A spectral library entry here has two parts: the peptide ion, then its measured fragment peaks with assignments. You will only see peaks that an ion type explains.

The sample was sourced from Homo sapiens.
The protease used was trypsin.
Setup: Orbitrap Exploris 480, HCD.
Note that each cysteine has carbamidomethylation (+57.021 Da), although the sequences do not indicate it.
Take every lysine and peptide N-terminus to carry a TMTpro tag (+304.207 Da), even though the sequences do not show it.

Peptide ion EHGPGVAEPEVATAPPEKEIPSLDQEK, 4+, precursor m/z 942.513
541.283|100 <b8++>
1120.617|72 <y7>
1081.559|71 <b8>
391.709|65 <b5++>
1059.600|64 <y13++>
654.331|62 <b10++>
476.762|59 <b7++>
441.243|57 <b6++>
227.102|55 <int. EP>
571.316|48 <b2>
628.337|42 <b3>
998.584|33 <int. PPEKEI>
326.171|31 <int. PEV>
885.499|30 <int. PPEKE>
881.480|29 <b6>
451.320|28 <y1>
708.421|25 <y3>
952.517|24 <b7>
703.865|24 <b11++>
434.257|22 <b1>
780.902|18 <b13-H2O++>
589.809|16 <b9++>
580.362|16 <y2>
314.672|15 <b3++>
199.108|15 <int. EP-CO>
823.447|15 <y4>
739.384|13 <b12++>
305.214|13 <tag ion>
853.485|12 <a6>
397.208|12 <int. VAEP>
1011.073|12 <y12++>
543.321|12 <a2>
1053.565|12 <a8>
How sure: confident, 99%

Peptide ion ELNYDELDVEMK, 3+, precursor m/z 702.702
661.383|100 <b3>
451.319|89 <y1>
136.076|78 <imm Y>
582.360|60 <y2>
434.256|49 <b1>
1068.517|43 <b6>
939.473|43 <b5>
711.402|40 <y3>
547.340|36 <b2>
305.214|33 <tag ion>
824.446|23 <b4>
1296.628|12 <b8>
810.471|10 <y4>
How sure: confident, 99%

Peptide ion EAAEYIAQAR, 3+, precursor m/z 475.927
136.076|100 <imm Y>
445.252|69 <y4>
705.374|51 <b4>
505.294|39 <b2>
175.119|37 <y1>
576.331|36 <b3>
305.214|31 <tag ion>
558.336|31 <y5>
434.257|30 <b1>
721.399|18 <y6>
158.092|13 <y1-NH3>
374.215|12 <y3>
200.103|11 <int. AQ>
548.337|9 <a3>
229.129|9 <y2-NH3>
677.378|9 <a4>
868.436|9 <b5>
112.087|7 <imm R-NH3>
246.156|7 <y2>
850.441|6 <y7>
How sure: confident, 99%

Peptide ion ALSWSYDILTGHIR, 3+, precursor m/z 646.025
136.076|100 <imm Y>
159.092|62 <imm W>
576.368|46 <b3>
110.071|42 <imm H>
583.331|41 <y5>
696.416|39 <y6>
489.336|36 <b2>
175.119|33 <y1>
376.252|28 <b1>
305.215|25 <tag ion>
809.500|22 <y7>
924.527|20 <y8>
482.284|15 <y4>
558.358|15 <b3-H2O>
201.124|15 <int. LS>
831.469|14 <b5-H2O>
1127.574|13 <b7>
762.448|12 <b4>
849.479|11 <b5>
How sure: confident, 99%

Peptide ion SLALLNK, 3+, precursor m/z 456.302
576.367|100 <b3>
505.330|40 <b2>
565.363|38 <y2>
689.451|32 <b4>
451.320|28 <y1>
392.246|19 <b1>
305.214|15 <tag ion>
548.372|11 <a3>
548.336|9 <y2-NH3>
678.446|7 <y3>
477.335|7 <a2>
661.458|6 <a4>
487.320|4 <b2-H2O>
364.251|2 <a1>
558.356|2 <b3-H2O>
228.134|1 <int. LN>
How sure: confident, 99%